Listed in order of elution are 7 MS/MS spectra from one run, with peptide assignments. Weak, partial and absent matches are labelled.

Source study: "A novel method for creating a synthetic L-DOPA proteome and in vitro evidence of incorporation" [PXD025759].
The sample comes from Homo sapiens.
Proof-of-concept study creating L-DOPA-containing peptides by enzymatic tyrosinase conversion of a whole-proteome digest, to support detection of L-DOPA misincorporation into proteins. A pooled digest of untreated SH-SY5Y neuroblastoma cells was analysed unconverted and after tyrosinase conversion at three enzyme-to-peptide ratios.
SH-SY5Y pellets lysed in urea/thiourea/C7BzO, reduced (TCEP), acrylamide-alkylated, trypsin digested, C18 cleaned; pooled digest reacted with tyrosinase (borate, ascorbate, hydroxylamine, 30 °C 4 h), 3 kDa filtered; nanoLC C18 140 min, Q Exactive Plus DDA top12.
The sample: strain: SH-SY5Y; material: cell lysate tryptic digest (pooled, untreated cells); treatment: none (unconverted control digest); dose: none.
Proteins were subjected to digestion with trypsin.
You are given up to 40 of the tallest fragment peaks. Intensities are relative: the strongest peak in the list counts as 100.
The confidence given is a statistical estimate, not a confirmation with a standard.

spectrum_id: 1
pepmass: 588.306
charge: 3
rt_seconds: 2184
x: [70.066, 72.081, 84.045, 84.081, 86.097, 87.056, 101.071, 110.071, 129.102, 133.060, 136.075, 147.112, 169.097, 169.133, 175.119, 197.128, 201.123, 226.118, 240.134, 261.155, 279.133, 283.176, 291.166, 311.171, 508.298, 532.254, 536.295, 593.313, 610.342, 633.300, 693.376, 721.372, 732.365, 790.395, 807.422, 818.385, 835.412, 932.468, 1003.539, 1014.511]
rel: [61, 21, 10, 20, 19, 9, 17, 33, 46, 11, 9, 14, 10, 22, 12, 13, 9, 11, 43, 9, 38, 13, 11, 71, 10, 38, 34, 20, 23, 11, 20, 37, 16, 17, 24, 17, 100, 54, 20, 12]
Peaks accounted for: 70.066 (Imm-P); 72.081 (Imm-V); 84.045 (Imm-E-18); 84.081 (Imm-K-17); 86.097 (Imm-L/I); 87.056 (Imm-N); 101.071 (Imm-Q); 110.071 (Imm-H); 129.102 (y1-18); 147.112 (y1); 169.133 (internal PV-28); 197.128 (internal PV); 201.123 (internal VT); 261.155 (y2); 311.171 (internal NPV); 508.298 (a4); 532.254 (y4); 536.295 (b4); 593.313 (b5); 633.300 (y5); 693.376 (a6); 721.372 (b6); 732.365 (y6); 807.422 (a7); 818.385 (b7-17); 835.412 (b7); 932.468 (b8); 1014.511 (b9-17)
Top candidate: RELHGQNPVVTPC(pam)NK, probability 99%
PTMs: propionamide on C13; Calculated mass: 1761.8944 Da; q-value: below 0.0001; Taxon: Homo sapiens

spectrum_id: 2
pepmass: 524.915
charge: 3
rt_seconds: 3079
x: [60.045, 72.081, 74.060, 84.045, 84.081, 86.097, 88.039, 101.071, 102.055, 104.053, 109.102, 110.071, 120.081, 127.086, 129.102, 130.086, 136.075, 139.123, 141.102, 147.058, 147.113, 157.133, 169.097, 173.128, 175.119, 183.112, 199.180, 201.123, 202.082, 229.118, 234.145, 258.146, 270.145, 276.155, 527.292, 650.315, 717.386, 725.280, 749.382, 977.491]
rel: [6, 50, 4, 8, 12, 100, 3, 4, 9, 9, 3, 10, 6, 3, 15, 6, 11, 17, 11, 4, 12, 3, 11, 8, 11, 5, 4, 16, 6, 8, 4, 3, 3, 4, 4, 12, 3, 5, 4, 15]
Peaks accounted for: 60.045 (Imm-S); 72.081 (Imm-V); 74.060 (y1(2+)); 84.045 (Imm-E-18); 84.081 (Imm-K-17); 86.097 (Imm-L/I); 88.039 (a1); 101.071 (Imm-Q); 102.055 (Imm-E); 110.071 (Imm-H); 129.102 (y1-18); 130.086 (y1-17); 147.113 (y1); 201.123 (internal EV-28); 229.118 (internal EV); 258.146 (y2-18); 276.155 (y2); 650.315 (y5); 725.280 (b7); 749.382 (y6); 977.491 (y8)
Top candidate: DAHSQGEVVSC(pam)LEK, probability 90%
PTMs: propionamide on C11; Calculated mass: 1571.7250 Da; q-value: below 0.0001; Taxon: Homo sapiens

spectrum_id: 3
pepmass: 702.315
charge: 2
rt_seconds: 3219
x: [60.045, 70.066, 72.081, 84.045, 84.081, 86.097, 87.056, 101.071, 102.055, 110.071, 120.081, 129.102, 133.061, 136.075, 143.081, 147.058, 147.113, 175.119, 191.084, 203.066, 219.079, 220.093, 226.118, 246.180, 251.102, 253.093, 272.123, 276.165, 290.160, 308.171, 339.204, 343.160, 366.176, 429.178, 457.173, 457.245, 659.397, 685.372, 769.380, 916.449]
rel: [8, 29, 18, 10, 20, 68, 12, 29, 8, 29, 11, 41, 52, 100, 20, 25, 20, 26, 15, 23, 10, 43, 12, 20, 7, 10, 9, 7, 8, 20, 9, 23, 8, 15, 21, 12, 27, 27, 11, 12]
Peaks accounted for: 60.045 (Imm-S); 70.066 (Imm-P); 84.045 (Imm-E-18); 86.097 (Imm-L/I); 87.056 (Imm-N); 101.071 (Imm-Q); 102.055 (Imm-E); 133.061 (y1); 136.075 (Imm-Y); 203.066 (y2-17); 220.093 (y2); 339.204 (b3)
Top candidate: LPQPPEGQC(pam)YSN, probability 90%
PTMs: propionamide on C9; Calculated mass: 1402.6187 Da; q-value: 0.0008; Taxon: Homo sapiens

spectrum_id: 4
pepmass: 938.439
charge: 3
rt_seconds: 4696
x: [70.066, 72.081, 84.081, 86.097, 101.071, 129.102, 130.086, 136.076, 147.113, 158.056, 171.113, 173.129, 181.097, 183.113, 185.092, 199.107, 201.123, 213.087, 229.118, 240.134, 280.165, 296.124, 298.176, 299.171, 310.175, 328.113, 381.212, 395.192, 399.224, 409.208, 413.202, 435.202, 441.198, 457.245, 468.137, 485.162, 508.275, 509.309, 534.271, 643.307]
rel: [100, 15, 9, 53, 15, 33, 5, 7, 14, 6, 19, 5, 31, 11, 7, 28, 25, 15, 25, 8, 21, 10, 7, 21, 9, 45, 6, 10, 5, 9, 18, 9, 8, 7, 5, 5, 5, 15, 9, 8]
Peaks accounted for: 70.066 (Imm-P); 72.081 (Imm-V); 84.081 (Imm-K-17); 86.097 (Imm-L/I); 101.071 (Imm-Q); 129.102 (y1-18); 130.086 (y1-17); 136.076 (Imm-Y); 147.113 (y1); 171.113 (internal PT-28); 181.097 (internal PT-18); 185.092 (internal DP-28); 199.107 (internal PT); 201.123 (a2); 213.087 (internal DP); 229.118 (b2); 298.176 (a3); 399.224 (internal PTVT); 409.208 (b4-18); 413.202 (internal DPTV); 435.202 (y4); 441.198 (y8-18(2+)); 508.275 (b5-18); 534.271 (y5)
Top candidate: IDPTVTMMQVEEKPDVTYSDVGGC(pam)K, probability 60%

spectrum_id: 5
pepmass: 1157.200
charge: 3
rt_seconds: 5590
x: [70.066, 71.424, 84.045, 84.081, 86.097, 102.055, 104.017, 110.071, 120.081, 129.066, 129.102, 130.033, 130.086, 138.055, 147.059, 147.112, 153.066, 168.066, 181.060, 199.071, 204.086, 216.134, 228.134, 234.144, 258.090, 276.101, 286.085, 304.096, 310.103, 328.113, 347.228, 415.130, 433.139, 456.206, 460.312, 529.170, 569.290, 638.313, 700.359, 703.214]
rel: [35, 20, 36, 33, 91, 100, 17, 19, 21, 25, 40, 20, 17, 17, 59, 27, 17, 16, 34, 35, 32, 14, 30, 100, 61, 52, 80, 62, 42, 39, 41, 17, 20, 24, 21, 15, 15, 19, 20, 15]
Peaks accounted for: 84.045 (Imm-E-18); 84.081 (Imm-K-17); 86.097 (Imm-L/I); 102.055 (a1); 110.071 (Imm-H); 120.081 (Imm-F); 129.102 (y1-18); 130.086 (y1-17); 147.112 (y1); 216.134 (y2-18); 228.134 (internal LGG); 234.144 (y2); 276.101 (a2); 286.085 (b2-18); 304.096 (b2); 347.228 (y3); 415.130 (b3-18); 433.139 (b3); 460.312 (y4); 529.170 (b4-18); 703.214 (b5-18)
Top candidate: EC(pam)ENC(pam)DC(pam)LQGFQLTHSLGGGTGSGMGTLLISK, probability 60%

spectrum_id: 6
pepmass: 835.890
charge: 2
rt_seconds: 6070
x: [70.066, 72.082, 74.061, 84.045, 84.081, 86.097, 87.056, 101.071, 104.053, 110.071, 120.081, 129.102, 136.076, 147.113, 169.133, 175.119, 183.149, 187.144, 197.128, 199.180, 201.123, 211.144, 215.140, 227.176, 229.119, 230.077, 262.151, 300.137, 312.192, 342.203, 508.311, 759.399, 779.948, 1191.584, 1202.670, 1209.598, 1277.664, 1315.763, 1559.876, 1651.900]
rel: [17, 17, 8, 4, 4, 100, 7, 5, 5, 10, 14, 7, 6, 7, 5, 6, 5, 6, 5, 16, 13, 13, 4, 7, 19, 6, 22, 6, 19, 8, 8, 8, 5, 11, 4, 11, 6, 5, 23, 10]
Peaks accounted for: 72.082 (Imm-V); 84.045 (Imm-E-18); 86.097 (Imm-L/I); 120.081 (Imm-F); 175.119 (y1); 201.123 (a2); 229.119 (b2)
Top candidate: VEFEELC(pam)ADLFER, probability 60%

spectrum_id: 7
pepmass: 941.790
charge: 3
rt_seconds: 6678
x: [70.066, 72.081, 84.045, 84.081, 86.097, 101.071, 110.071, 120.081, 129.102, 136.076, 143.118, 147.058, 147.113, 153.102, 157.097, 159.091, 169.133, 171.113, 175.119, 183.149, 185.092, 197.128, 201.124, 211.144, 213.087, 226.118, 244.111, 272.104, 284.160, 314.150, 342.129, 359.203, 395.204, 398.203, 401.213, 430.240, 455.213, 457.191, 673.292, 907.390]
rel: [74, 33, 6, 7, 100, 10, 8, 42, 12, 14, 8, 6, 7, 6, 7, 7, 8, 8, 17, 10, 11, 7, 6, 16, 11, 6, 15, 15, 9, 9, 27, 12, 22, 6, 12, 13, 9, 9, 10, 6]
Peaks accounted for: 70.066 (Imm-P); 72.081 (Imm-V); 84.045 (Imm-Q-17); 86.097 (Imm-L/I); 101.071 (Imm-Q); 120.081 (Imm-F); 129.102 (internal GV-28); 136.076 (Imm-Y); 143.118 (a2); 153.102 (b2-18); 157.097 (internal GV); 171.113 (b2); 175.119 (y1); 183.149 (internal IP-28); 201.124 (internal LS); 211.144 (internal IP); 244.111 (internal PC(pam)-28); 272.104 (internal PC(pam)); 395.204 (y3); 398.203 (b5-18); 673.292 (y5); 907.390 (y7)
Top candidate: AVSTGVQAGIPMPC(pam)FTTALSFYDGYR, probability 60%